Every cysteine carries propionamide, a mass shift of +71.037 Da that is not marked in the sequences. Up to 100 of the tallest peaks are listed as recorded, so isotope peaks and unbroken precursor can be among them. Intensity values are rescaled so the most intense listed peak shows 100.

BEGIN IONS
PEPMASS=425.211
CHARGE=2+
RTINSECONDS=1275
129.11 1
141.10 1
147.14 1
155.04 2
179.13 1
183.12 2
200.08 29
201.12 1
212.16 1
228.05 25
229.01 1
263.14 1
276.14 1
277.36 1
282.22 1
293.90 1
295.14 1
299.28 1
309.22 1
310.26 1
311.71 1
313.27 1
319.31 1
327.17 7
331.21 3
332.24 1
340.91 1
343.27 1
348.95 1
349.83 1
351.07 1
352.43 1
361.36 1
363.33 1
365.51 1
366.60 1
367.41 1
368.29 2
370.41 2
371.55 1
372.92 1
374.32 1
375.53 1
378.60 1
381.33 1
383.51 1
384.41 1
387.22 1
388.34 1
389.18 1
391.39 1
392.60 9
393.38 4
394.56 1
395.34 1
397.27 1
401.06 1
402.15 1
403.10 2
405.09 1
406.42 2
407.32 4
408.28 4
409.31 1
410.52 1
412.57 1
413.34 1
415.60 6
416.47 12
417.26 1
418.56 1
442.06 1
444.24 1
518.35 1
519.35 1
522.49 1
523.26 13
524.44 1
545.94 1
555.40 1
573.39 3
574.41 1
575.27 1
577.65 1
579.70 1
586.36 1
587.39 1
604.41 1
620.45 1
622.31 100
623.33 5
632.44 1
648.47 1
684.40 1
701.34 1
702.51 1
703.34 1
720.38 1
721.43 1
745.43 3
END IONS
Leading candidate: NIVDGM[+15.9949]GK - secure
Mods: oxidation on M6 | Calculated mass: 848.4062 Da | Backbone bonds with an ion: 3 of 7 | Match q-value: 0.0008 | Neutral mass: 848.407 Da | Order not shown by the fragments: N1-I2, G5-K8
Interpreted peaks: 200.08 -> a2 | 228.05 -> b2 | 327.17 -> b3 | 408.28 -> y4 | 409.31 -> y4+i | 416.47 -> parent-18^2 | 523.26 -> y5 | 524.44 -> y5+i | 622.31 -> y6 | 623.33 -> y6+i

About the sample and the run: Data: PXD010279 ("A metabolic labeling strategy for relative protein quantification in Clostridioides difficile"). Sample origin: Clostridioides difficile 630. Conditions of this sample: strain: 630Δerm; material: cells; extract: cytosolic protein fraction; medium: brain heart infusion (BHI) complex medium; time: late exponential phase; internal standard: 15N-labelled cells grown on 15N-CDCM. Protease: trypsin. The spectra come from LTQ Orbitrap Velos, and fragmentation was by CID. Low-resolution MS/MS; allow 0.5 m/z on fragment masses.